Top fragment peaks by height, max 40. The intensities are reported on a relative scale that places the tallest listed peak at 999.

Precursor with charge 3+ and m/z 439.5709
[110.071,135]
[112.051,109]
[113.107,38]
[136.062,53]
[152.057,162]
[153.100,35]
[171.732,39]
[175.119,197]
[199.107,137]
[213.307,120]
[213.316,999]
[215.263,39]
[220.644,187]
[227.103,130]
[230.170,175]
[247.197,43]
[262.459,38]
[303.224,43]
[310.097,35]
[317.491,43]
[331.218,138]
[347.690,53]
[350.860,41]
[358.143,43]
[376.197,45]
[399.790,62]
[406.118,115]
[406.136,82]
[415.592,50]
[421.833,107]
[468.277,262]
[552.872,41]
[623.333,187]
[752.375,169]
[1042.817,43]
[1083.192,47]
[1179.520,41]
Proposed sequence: (+229.16)-THPEMVFAR
How sure: 98%
Modified residues: a TMT 6/10/11-plex tag on the N-terminus; Theoretical neutral mass: 1315.6910 Da; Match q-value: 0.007; Protein match: Potassium-transporting ATPase alpha chain 1 (ATP4A, P20648); Neutral mass: 1315.691 Da
Peak assignments: H immonium 110.071 | y1 175.119 | cleaved tag 230.170 | a1 303.224 | b1 331.218 | b4^2 347.690 | internal-PEM 358.143 | y3-NH3 376.197 | b2 468.277 | y5 623.333 | y6 752.375

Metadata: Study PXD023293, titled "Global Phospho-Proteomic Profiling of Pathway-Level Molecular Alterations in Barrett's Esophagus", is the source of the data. Organism(s): Homo sapiens. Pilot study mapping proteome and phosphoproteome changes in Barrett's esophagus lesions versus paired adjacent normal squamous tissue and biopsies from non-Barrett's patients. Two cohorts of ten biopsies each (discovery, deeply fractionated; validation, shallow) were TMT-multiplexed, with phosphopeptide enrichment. Conditions of this sample: material: esophageal biopsy; multiplexed: Barrett's esophagus, paired adjacent normal and non-Barrett's control biopsies. The proteins were cleaved with trypsin. Instrument | Q Exactive HF-X. Where isotope peaks gave a fragment's charge, it was converted to its singly charged m/z.